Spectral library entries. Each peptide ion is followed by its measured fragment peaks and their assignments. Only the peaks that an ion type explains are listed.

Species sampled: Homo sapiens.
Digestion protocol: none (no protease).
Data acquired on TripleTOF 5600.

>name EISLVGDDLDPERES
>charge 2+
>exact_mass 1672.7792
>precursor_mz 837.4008
|m/e|Abundance|Ion|
|---|---|---|
|215.139|26|a2|
|225.123|12|b2-H2O|
|243.131|19|b2|
|312.155|36|b3-H2O|
|330.162|17|b3|
|383.206|10|PER internal|
|387.148|7|VGDD internal|
|391.194|23|y3|
|425.237|33|b4-H2O|
|443.250|11|b4|
|542.318|12|b5|
|600.259|12|y5-NH3|
|617.292|100|y5|
|732.320|10|y6|
|845.401|17|y7|
|960.431|21|y8|
|1039.484|7|b10-H2O|
|1057.513|7|b10|
|1075.448|11|y9|
|1132.472|83|y10|
|1231.542|43|y11|
|1344.614|16|y12|
END
Posterior probability: 0.99

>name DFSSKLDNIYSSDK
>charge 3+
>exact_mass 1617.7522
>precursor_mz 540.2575
|m/e|Abundance|Ion|
|---|---|---|
|120.083|16|imm(F)|
|129.102|19|y1-H2O|
|235.106|39|a2|
|262.135|12|y2|
|343.162|12|LDN internal|
|349.173|6|y3|
|418.191|7|y4-H2O|
|436.203|48|y4|
|456.243|7|LDNI internal|
|599.261|67|y5|
|678.834|16|y12^2+|
|793.363|10|b7|
|826.399|7|y7|
|889.405|11|b8-H2O|
|907.424|10|b8|
|1182.598|15|y10|
|1356.673|100|y12|
END
Posterior probability: 0.99

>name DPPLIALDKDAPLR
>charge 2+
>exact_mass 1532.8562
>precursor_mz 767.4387
|m/e|Abundance|Ion|
|---|---|---|
|213.087|20|b2|
|292.128|11|b3-H2O|
|310.141|38|b3|
|423.226|35|b4|
|456.295|91|y4|
|536.313|24|b5|
|556.332|11|y10^2+|
|661.387|13|y12^2+|
|709.917|88|y13^2+|
|814.442|13|y7|
|927.526|60|y8|
|1078.598|19|b10|
|1111.649|20|y10|
|1224.730|21|y11|
|1321.795|100|y12|
END
Posterior probability: 0.99